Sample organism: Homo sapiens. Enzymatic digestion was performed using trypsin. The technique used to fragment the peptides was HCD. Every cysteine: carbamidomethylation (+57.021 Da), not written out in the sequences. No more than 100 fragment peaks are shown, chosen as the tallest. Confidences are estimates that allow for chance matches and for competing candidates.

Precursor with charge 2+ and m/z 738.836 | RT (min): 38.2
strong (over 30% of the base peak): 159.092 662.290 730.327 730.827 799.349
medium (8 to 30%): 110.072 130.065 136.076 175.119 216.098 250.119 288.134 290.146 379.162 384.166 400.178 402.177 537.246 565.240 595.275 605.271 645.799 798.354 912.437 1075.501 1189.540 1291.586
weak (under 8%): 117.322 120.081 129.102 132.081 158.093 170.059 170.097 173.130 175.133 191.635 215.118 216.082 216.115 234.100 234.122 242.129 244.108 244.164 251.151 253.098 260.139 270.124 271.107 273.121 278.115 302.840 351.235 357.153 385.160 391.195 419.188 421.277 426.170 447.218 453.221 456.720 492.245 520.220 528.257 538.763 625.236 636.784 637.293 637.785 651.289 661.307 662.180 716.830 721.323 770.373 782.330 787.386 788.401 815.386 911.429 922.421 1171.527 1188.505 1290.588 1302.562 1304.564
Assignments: 110.072 = Imm-H, 136.076 = Imm-Y, 158.093 = y1-NH3+, 159.092 = Imm-W, 175.119 = y1+, 216.098 = int(TN), 216.115 = int(GW-CO), 244.108 = int(GW), 250.119 = int(NY-CO), 251.151 = int(IH), 260.139 = a2+, 270.124 = b2-H2O+, 273.121 = y2-NH3+, 278.115 = int(NY), 288.134 = b2+, 290.146 = y2+, 379.162 = int(TNY), 384.166 = b3-H2O+, 391.195 = int(NYI), 400.178 = y6++, 402.177 = b3+, 419.188 = y3+, 456.720 = y7++, 492.245 = int(TNYI), 528.257 = int(NYIH), 537.246 = a4+, 565.240 = b4+, 595.275 = y9++, 605.271 = y4+, 645.799 = y10++, 661.307 = b5-NH3+, 662.290 = y5+, 730.327 = prec-NH3++, 730.827 = prec-NH3++ 13C, 782.330 = y6-NH3+, 787.386 = a6+, 798.354 = b6-NH3+, 799.349 = y6+, 815.386 = b6+, 912.437 = y7+, 1075.501 = y8+, 1171.527 = y9-H2O+, 1189.540 = y9+, 1290.588 = y10+, 1291.586 = y10+ 13C, 1302.562 = b10+
Candidate: WTNYIHGWQ(deam)DR - secure
Elemental formula: C68H89N19O19; Theoretical neutral mass: 1475.6582 Da; Cleavages seen: 10 of 10; Source protein: Ceramide transfer protein (CERT1, Q9Y5P4); Position in protein: 33-43; Observed mass: 1475.657 Da